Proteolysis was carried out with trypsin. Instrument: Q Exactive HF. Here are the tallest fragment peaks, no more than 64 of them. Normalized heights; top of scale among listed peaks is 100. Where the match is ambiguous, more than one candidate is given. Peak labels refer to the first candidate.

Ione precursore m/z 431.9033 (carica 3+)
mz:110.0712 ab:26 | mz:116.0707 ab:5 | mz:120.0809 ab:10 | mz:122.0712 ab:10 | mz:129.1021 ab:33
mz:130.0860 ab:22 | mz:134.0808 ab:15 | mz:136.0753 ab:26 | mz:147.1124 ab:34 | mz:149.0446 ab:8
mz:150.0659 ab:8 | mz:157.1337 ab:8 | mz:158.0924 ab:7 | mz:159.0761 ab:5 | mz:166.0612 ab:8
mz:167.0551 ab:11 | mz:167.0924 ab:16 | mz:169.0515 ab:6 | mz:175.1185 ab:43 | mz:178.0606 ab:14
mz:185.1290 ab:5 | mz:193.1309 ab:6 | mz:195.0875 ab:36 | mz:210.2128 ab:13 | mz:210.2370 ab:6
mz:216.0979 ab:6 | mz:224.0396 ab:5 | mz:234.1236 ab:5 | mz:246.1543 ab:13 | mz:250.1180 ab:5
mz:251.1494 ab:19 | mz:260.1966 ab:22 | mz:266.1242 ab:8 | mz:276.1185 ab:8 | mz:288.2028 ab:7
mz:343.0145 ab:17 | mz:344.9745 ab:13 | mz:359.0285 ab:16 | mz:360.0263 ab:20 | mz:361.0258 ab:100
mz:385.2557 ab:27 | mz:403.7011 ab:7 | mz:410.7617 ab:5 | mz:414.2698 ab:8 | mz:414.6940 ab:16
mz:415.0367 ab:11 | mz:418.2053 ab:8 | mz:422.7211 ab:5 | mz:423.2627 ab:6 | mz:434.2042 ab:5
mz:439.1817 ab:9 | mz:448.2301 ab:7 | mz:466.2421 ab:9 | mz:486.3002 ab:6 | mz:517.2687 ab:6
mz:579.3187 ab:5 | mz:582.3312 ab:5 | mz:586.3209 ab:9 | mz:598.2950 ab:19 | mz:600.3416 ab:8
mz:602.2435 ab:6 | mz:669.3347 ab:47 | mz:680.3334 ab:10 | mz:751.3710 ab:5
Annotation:
m/z 110.0712: imm(H)
m/z 158.0924: y1-NH3
m/z 175.1185: y1
m/z 193.1309: y3 2+
m/z 251.1494: b2
m/z 288.2028: y2
m/z 385.2557: y3
m/z 448.2301: b4-H2O
m/z 466.2421: b4
m/z 486.3002: y4
m/z 579.3187: b5
m/z 582.3312: y5-H2O
m/z 600.3416: y5
Best hit: LHSQLDNTPLR
Assignment confidence: 0.99
Chemical formula: C55H92N18O18; Calculated mass: 1292.6837 Da; Explained intensity: 20%; Cleavages seen: 8 of 10; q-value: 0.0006; Measured neutral mass: 1292.688 Da; Residues the ladder does not order: L1-H2, S3-Q4
Probable second peptide in the scan: LAYVGDAR (2+, m/z 432.73): b2 185.1290, y2 246.1543, y4 418.2053, y5 517.2687, y6 680.3334, y7 751.3710